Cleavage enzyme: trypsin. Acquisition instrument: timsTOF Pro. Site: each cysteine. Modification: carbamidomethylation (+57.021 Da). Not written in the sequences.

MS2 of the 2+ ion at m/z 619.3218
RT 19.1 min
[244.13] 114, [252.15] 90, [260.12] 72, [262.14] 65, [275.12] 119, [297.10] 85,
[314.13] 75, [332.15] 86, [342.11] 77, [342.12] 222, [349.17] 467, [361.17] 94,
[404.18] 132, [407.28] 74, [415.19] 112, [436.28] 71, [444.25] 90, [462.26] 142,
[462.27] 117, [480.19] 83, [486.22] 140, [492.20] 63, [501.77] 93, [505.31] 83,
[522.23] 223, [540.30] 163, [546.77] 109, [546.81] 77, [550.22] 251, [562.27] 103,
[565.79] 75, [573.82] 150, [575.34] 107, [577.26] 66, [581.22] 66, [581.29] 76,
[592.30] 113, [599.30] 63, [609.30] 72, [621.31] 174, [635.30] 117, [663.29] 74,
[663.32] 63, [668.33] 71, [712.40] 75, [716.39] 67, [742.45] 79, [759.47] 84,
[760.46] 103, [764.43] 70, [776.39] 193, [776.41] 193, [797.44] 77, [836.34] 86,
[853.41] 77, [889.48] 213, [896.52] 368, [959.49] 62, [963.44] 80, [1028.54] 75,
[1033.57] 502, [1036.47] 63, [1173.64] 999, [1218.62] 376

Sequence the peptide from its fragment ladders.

For the precursor at m/z 619.3218 in charge state 2+, the neutral mass is 1236.629 Da.

Starting from water plus a proton (19.018), the y series reads from the C-terminus:
y2 262.14: +243.12 = possibly D + K, or R + S (order not shown)
y3 349.17: +87.03 = S
y4 462.26: +113.09 = L/I
y5 575.34: +113.08 = L/I
y7 759.47: +184.13 = possibly A + L/I (order not shown)
y8 896.52: +137.05 = H
y9 1033.57: +137.05 = H
Difference between MH+ and the last y ion: 204.07 = possibly G + M(+15.99) (order not shown)

Here is the b series, read from the N-terminus and starting from a proton (1.007):
b(n) 342.12: +341.11 = unidentified residues
b(n) 550.22: +208.10 = possibly A + H (order not shown)
b(n) 663.29: +113.07 = L/I
b(n) 776.39: +113.10 = L/I
b(n) 889.48: +113.09 = L/I
MH+ - H2O - last b ion: 330.15 = unidentified residues

b 550.22 plus y 759.47 differs from the neutral mass plus two protons by 71.05 = A

Reading, N- to C-terminus: [204.07 Da]HHALLLS[243.12 Da] (unresolved stretches are given as masses). L = Leu or Ile.

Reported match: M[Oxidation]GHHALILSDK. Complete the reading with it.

204.07 = M[Oxidation]G (calculated 204.057)
243.12 = DK (calculated 243.122)
Total: 1236.628 Da calculated, 1236.629 Da from the precursor.

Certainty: confident, 99%
Assignments: 244.13 (y2-H2O); 262.14 (y2); 314.13 (a3); 332.15 (b6++); 342.12 (b3); 349.17 (y3); 415.19 (b4-CH4SO); 444.25 (y4-H2O); 462.26 (y4); 486.22 (b5-CH4SO); 522.23 (a5); 550.22 (b5); 575.34 (y5); 599.30 (b6-CH4SO); 663.29 (b6); 759.47 (y7); 776.39 (b7); 889.48 (b8); 896.52 (y8); 1033.57 (y9)